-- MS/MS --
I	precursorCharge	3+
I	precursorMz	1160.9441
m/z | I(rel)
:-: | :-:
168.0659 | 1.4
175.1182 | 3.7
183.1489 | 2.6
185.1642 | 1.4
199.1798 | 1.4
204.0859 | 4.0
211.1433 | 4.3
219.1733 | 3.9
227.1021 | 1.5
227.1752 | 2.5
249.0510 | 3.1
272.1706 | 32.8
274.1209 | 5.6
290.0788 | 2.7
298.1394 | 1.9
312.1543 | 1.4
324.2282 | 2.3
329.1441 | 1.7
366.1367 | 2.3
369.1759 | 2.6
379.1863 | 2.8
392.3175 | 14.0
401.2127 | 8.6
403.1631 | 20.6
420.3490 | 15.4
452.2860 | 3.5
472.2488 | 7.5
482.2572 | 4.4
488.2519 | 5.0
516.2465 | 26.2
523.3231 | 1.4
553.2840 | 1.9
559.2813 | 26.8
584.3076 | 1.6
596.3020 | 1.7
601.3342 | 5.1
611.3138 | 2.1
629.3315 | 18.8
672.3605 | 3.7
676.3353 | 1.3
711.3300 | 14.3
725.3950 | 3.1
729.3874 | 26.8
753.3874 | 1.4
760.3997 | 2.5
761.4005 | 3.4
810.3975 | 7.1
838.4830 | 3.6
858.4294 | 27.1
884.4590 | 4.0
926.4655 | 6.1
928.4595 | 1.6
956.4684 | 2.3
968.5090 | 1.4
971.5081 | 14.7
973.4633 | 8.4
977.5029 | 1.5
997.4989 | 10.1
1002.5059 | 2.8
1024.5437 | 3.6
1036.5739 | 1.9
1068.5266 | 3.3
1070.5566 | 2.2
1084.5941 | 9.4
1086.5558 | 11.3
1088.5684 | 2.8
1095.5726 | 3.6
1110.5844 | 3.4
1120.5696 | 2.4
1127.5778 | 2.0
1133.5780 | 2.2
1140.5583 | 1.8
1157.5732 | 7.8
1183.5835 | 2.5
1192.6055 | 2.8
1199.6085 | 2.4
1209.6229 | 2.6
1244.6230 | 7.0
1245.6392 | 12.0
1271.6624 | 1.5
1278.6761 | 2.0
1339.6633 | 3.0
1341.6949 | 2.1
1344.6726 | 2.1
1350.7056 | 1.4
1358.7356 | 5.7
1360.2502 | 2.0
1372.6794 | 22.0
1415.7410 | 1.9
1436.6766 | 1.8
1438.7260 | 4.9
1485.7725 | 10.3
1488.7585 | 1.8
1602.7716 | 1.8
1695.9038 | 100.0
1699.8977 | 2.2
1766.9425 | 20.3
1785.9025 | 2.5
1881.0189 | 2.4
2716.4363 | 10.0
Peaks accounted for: y1 at 175.1182, int LP-28 at 183.1489, int LL-28 at 199.1798, int LP at 211.1433, int PE at 227.1021, int LL at 227.1752, y2 at 272.1706, b2 at 274.1209, int C(cam)E at 290.0788, int PEA at 298.1394, int LLP at 324.2282, int NDV at 329.1441, int PEAA at 369.1759, y3 at 401.2127, b3 at 403.1631, int PLLQ at 452.2860, y4 at 472.2488, int PEAAI at 482.2572, a4 at 488.2519, b4 at 516.2465, y5 at 559.2813, int PEAAIN at 596.3020, a5 at 601.3342, b5-18 at 611.3138, b5 at 629.3315, y6 at 672.3605, int PLLQC(cam)L at 725.3950, y7 at 729.3874, y8 at 858.4294, b8 at 926.4655, y9 at 971.5081, b9 at 997.4989, y10 at 1084.5941, b10 at 1110.5844, y11 at 1244.6230, b12 at 1339.6633, y12 at 1372.6794, b13 at 1438.7260, y13 at 1485.7725, y15 at 1695.9038, y16 at 1766.9425, b16 at 1785.9025
Leading candidate: IC(cam)ELLPEAAINDVYLAPLLQC(cam)LIEGLSAEPR
Posterior probability: 99%
Modified residues: carbamidomethylation on C2 and carbamidomethylation on C21
Precursor error: +1.7 ppm
From protein: Importin subunit beta-1 (KPNB1, Q14974)
Protein positions: 435-465
Organism: Homo sapiens
Observed mass: 3479.810 Da
Stretches of unproven order: I1-C2, P6-A8, N11-D12, Y14-L15, P17-L18

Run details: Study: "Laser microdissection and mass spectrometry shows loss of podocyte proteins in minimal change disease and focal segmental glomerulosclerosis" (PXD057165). The sample was sourced from Homo sapiens. Protein cleavage by trypsin. Acquired on Q Exactive.